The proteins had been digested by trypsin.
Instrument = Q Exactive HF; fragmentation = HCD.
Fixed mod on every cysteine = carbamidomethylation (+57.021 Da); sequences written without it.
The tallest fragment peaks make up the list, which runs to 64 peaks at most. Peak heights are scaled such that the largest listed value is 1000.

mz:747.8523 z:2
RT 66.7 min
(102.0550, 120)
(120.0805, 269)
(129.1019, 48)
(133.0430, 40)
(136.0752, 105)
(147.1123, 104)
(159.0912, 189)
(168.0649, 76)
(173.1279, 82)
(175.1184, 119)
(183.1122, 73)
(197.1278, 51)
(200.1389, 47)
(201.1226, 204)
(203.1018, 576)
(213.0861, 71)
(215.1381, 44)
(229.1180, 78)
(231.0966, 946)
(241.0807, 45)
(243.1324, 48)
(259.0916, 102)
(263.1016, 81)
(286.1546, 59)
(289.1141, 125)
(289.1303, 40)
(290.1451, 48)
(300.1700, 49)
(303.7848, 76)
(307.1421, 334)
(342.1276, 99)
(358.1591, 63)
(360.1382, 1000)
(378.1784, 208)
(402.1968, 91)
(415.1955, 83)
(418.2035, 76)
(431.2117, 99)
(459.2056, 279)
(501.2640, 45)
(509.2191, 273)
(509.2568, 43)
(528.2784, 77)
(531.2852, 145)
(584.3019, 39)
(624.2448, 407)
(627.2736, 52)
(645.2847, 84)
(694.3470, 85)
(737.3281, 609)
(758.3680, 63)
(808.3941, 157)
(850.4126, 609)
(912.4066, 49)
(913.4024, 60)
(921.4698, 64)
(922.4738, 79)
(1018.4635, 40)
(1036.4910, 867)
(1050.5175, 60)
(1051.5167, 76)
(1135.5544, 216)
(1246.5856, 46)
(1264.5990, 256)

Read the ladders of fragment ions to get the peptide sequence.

The precursor's neutral mass is 1493.690 Da, given m/z 747.8523 and charge 2+.

The y series goes from the C-terminus, and its starting value is water plus a proton (19.018):
y1 147.1123: +128.0945 = K
y2 307.1421: +160.0298 = C(+57.02)
y3 378.1784: +71.0363 = A
y4 509.2191: +131.0407 = M
y5 624.2448: +115.0257 = D
y6 737.3281: +113.0833 = L/I
y7 850.4126: +113.0845 = L/I
y8 1036.4910: +186.0784 = W
y9 1135.5544: +99.0634 = V
y10 1264.5990: +129.0446 = E
Last y ion to MH+: 230.10 = a gap that could be E + T, or M + V

b ladder from the N-terminus, baseline proton = 1.007:
b2 231.0966: +230.0893 = a gap that could be E + T, or M + V
b3 360.1382: +129.0416 = E
b4 459.2056: +99.0674 = V
b5 645.2847: +186.0791 = W
b6 758.3680: +113.0833 = L/I

Partial sequence: {230.0893}EVWLLDMACK. Leu and Ile weigh the same, so both are written L.

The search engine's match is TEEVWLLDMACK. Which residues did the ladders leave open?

230.0893 Da is TE, whose residues add up to 230.090.
Peptide mass: 1493.689 Da (calculated).

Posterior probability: 99%
Peaks accounted for: 360.1382 [b3] | 231.0966 [b2] | 1036.4910 [y8] | 737.3281 [y6] | 850.4126 [y7] | 203.1018 [a2] | 624.2448 [y5] | 307.1421 [y2] | 459.2056 [b4] | 509.2191 [y4] | 1264.5990 [y10] | 1135.5544 [y9] | 378.1784 [y3] | 201.1226 [internal-EV-28] | 159.0912 [imm(W)] | 102.0550 [imm(E)] | 147.1123 [y1] | 259.0916 [internal-EE] | 431.2117 [a4] | 342.1276 [b3-18] | 645.2847 [b5] | 415.1955 [internal-EVW] | 229.1180 [internal-EV] | 528.2784 [internal-EVWL] | 213.0861 [b2-18] | 358.1591 [internal-EEV] | 758.3680 [b6] | 286.1546 [internal-VW] | 627.2736 [b5-18] | 300.1700 [internal-WL] | 129.1019 [y1-18] | 1246.5856 [y10-18] | 241.0807 [internal-EE-18] | 289.1303 [y2-18] | 133.0430 [imm(C(cam))]